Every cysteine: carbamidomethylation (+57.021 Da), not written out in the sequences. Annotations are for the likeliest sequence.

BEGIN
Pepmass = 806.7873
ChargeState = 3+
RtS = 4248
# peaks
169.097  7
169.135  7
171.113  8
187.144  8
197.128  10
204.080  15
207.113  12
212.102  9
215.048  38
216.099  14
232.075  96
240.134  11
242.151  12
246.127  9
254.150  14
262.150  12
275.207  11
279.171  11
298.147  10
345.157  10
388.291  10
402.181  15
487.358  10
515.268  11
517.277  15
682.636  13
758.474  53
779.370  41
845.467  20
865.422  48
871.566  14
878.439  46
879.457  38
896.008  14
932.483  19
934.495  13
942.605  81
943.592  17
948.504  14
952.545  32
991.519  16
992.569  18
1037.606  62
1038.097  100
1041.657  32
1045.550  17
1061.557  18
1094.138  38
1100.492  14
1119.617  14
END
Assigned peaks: none
Proposed peptides: not identified

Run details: Digestion: trypsin. The mass spectrometer used was Q Exactive HF, with HCD as the fragmentation method.